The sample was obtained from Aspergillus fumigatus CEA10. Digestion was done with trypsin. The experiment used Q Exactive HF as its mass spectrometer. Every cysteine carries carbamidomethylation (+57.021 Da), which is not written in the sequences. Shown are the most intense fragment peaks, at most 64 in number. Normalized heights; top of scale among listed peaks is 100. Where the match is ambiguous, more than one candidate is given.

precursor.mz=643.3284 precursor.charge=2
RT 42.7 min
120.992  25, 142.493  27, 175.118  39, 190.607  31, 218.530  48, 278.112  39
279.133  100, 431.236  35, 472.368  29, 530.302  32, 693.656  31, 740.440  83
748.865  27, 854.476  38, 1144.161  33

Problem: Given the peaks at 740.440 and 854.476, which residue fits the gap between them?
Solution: The spacing of 114.036 matches asparagine (N), whose residue mass is 114.043.

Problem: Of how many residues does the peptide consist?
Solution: 11 residues long.

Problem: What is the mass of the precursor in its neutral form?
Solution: Take the m/z, subtract 1.00728, multiply what remains by 2, and you get 1284.642 Da.

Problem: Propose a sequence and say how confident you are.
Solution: QSTDNPLVQQR
Est. probability: 0.99

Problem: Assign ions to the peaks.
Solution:
| m/z | ion |
|---|---|
| 175.118 | y1 |
| 431.236 | y3 |
| 530.302 | y4 |
| 740.440 | y6 |
| 854.476 | y7 |

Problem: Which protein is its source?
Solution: Protein kinase C (pkcA, Q4WVG0), residues 29 to 39.

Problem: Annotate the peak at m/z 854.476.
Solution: You are looking at y7 at m/z 854.476, which corresponds to the last 7 residues (NPLVQQR), charge 1+.